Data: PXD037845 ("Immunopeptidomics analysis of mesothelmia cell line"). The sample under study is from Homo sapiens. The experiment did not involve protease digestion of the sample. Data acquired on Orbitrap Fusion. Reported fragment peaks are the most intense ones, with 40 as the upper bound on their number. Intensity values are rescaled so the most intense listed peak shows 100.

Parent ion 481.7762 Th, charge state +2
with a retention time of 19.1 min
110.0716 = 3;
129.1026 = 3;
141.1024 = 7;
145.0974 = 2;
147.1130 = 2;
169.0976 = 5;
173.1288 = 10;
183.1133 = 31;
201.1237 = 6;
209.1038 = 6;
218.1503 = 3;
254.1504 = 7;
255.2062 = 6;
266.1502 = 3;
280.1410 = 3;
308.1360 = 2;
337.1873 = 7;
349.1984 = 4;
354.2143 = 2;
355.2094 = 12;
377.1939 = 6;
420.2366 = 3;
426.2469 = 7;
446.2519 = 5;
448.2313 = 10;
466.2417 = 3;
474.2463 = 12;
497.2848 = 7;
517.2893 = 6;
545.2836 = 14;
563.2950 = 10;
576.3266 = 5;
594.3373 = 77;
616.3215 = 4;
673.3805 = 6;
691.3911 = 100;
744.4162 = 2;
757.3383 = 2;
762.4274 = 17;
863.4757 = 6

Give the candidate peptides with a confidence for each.
VTAPPAAHAK (high, 99%)

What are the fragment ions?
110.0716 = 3 [imm(H)];
129.1026 = 3 [y1-H2O];
141.1024 = 7 [int. AP-CO];
145.0974 = 2 [unknown];
147.1130 = 2 [y1];
169.0976 = 5 [int. AP];
173.1288 = 10 [a2];
183.1133 = 31 [b2-H2O];
201.1237 = 6 [b2];
209.1038 = 6 [int. AH];
218.1503 = 3 [y2];
254.1504 = 7 [b3-H2O];
255.2062 = 6 [unknown];
266.1502 = 3 [int. APP];
280.1410 = 3 [int. AAH];
308.1360 = 2 [unknown];
337.1873 = 7 [int. APPA];
349.1984 = 4 [unknown];
354.2143 = 2 [unknown];
355.2094 = 12 [y3];
377.1939 = 6 [int. PAAH];
420.2366 = 3 [unknown];
426.2469 = 7 [y4];
446.2519 = 5 [unknown];
448.2313 = 10 [int. PAAHA];
466.2417 = 3 [unknown];
474.2463 = 12 [int. PPAAH];
497.2848 = 7 [y5];
517.2893 = 6 [unknown];
545.2836 = 14 [int. PPAAHA];
563.2950 = 10 [unknown];
576.3266 = 5 [unknown];
594.3373 = 77 [y6];
616.3215 = 4 [unknown];
673.3805 = 6 [unknown];
691.3911 = 100 [y7];
744.4162 = 2 [unknown];
757.3383 = 2 [unknown];
762.4274 = 17 [y8];
863.4757 = 6 [y9]

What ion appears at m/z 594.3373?
m/z: 594.3373 | Ion: y6 | Description: the last 6 residues (PAAHAK), charge 1+

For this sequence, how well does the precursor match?
Compared with the calculated m/z (481.7745), the error amounts to +3.5 ppm.